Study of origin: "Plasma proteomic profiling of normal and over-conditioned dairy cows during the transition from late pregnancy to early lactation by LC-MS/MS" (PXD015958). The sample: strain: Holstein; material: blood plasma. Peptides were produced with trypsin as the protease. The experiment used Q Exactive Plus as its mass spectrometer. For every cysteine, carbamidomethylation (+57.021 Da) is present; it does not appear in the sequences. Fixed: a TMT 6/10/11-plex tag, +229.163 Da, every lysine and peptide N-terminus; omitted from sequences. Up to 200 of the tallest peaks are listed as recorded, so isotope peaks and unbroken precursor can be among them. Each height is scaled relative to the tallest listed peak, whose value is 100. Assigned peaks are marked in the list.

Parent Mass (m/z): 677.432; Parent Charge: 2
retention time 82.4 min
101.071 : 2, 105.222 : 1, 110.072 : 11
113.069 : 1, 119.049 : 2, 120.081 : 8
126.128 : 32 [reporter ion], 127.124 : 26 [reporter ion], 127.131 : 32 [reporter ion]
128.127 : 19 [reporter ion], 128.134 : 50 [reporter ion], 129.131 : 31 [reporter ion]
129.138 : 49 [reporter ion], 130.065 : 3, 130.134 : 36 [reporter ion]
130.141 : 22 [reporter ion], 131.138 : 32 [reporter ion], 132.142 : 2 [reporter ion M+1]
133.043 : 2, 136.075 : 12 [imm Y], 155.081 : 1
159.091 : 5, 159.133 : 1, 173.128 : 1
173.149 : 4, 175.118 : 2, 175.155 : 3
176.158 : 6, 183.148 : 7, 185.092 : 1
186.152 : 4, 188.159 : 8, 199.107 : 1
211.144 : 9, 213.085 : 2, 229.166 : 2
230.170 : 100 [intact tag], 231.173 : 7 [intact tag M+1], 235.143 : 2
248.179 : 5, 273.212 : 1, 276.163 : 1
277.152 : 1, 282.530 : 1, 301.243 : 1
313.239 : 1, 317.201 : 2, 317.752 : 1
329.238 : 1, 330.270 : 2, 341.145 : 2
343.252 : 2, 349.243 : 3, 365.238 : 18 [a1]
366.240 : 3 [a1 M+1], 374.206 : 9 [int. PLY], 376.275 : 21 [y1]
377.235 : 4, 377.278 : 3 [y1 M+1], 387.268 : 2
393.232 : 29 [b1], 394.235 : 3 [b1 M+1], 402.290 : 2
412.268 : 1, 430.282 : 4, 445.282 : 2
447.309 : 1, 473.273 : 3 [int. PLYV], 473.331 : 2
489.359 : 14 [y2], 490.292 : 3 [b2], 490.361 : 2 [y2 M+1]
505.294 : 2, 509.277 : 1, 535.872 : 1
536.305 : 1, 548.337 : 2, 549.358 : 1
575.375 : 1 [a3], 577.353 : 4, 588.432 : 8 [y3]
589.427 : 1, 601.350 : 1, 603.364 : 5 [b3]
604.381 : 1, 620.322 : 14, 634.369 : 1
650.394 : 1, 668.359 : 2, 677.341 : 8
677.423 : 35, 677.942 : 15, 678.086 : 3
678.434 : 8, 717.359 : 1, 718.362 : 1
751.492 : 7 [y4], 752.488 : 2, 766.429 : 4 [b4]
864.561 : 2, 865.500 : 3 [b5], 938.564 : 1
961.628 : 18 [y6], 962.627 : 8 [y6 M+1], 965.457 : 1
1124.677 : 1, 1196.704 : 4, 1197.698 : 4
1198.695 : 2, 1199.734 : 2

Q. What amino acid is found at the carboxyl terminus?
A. K (lysine).

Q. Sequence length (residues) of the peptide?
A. Residue count: 7.

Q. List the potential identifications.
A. YPLYVLK, very high